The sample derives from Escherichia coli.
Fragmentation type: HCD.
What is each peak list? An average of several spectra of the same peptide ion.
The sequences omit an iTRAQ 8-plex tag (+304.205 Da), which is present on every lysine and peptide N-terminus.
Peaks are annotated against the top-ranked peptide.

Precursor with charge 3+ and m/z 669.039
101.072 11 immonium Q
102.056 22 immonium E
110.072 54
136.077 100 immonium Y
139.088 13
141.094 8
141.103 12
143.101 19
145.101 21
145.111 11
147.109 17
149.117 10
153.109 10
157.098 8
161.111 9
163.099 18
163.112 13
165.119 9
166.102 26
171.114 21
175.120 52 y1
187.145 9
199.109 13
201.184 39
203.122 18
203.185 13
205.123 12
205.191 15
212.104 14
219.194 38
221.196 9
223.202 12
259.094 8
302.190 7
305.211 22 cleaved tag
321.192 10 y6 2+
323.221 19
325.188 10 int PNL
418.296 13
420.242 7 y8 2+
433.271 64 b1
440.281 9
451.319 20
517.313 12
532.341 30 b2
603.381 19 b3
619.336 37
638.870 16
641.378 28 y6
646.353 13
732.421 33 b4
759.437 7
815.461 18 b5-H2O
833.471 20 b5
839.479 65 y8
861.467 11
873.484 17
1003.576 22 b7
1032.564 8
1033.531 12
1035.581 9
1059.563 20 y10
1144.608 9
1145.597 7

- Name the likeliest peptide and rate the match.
  QVAETIGYPTPNLAAR
ID confidence: 99%

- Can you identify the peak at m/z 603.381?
  At m/z 603.381: b3, corresponding to the first 3 residues (QVA), charge 1+.

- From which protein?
  Spermidine/putrescine-binding periplasmic protein (potD, P0AFK9), residues 286 to 301.